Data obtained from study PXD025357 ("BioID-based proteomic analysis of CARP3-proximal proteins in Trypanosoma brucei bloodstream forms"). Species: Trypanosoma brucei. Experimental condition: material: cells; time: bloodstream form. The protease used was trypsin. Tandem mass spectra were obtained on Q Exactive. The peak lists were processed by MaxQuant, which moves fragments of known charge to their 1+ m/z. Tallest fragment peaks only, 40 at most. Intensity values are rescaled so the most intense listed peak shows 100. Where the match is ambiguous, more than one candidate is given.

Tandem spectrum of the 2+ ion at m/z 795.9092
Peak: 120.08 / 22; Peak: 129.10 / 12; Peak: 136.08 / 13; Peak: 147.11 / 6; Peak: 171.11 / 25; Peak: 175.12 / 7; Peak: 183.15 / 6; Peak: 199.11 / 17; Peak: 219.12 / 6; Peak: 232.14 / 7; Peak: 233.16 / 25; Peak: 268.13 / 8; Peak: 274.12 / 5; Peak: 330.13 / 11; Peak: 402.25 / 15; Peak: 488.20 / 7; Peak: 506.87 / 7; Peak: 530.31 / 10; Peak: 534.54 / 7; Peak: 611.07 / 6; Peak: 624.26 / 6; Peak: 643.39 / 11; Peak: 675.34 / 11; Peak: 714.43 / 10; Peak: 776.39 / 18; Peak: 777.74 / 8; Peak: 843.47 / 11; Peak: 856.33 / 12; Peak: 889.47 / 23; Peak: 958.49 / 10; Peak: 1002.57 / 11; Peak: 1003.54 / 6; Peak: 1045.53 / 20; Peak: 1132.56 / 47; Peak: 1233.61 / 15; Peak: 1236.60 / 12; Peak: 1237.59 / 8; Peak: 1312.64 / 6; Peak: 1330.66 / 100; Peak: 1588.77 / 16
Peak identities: y1+ +R = 175.12, y2+ +G = 232.14, y4+ +GL = 402.25, y5+ +Q = 530.31, y6+ +L = 643.39, y7+ +A = 714.43, y8+ +E = 843.47, y9+ +D = 958.49, y10+ +S = 1045.53, y11+ +S = 1132.56, y12+ +T = 1233.61, y13+ +P = 1330.66, y13-H2O+ = 1312.64, a2+ = 233.16, internal GL = 171.11, internal PT = 199.11, internal PTSSD = 488.20, imm F = 120.08
Assignment: FIPTSSDEALQGLGR
Probability correct: 99%
Could also be: none found
Modified residues: none
Calculated mass: 1589.8049 Da
Explained intensity: 63%
Backbone bonds with an ion: 12 of 14
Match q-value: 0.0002
From protein: Guanine deaminase (Tb05.26C7.180, Q57X48)
Neutral mass: 1589.804 Da